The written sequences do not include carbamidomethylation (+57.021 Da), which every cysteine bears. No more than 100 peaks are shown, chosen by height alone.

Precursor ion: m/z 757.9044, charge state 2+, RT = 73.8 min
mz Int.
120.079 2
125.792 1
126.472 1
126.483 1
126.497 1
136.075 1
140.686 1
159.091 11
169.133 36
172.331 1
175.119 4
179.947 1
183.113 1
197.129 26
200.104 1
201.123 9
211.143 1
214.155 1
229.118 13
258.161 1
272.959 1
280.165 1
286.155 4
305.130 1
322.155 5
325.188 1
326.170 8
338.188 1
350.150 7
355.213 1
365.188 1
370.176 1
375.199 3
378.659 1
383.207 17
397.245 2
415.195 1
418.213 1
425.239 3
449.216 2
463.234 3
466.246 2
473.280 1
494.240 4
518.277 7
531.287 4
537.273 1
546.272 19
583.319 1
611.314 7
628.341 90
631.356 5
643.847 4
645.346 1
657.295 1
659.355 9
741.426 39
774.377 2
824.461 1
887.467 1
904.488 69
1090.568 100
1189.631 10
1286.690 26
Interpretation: VEPVWYLPGVAER (99%)
Molecular formula: C72H107N17O19
Calculated mass: 1513.7929 Da
Share of listed intensity explained: 94%
Backbone bonds with an ion: 9 of 12
From protein: GTP cyclohydrolase II (SMACR_07018, A0A8S8ZCW7)
Residues: 260-272
Neutral mass: 1513.794 Da
Annotated peaks: 136.075 (imm. Y); 159.091 (imm. W); 169.133 (int PV-CO); 175.119 (y(1)); 197.129 (int PV); 201.123 (a(2)); 211.143 (int LP); 229.118 (b(2)); 258.161 (int VW-CO); 286.155 (int VW); 322.155 (int WY-CO); 325.188 (int PGVA); 326.170 (b(3)); 350.150 (int WY); 375.199 (y(3)); 383.207 (int PVW); 397.245 (a(4)); 425.239 (b(4)); 449.216 (int VWY); 463.234 (int WYL); 531.287 (y(5)); 537.273 (y(9)-NH3²⁺); 546.272 (int PVWY); 583.319 (a(5)); 611.314 (b(5)); 628.341 (y(6)); 643.847 (y(11)²⁺); 659.355 (int PVWYL); 741.426 (y(7)); 774.377 (b(6)); 887.467 (b(7)); 904.488 (y(8)); 1090.568 (y(9)); 1189.631 (y(10)); 1286.690 (y(11))

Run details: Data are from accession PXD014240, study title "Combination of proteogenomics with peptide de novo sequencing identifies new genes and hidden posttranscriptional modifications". This sample is of Sordaria macrospora origin. Conditions of this sample: strain: R19027 (wild type); genotype: wild type; genome: PRJNA391581; material: mycelium; time: 7 days; medium: BMM liquid medium; method: trypsin digestion, pH 8. The proteins underwent trypsin digestion.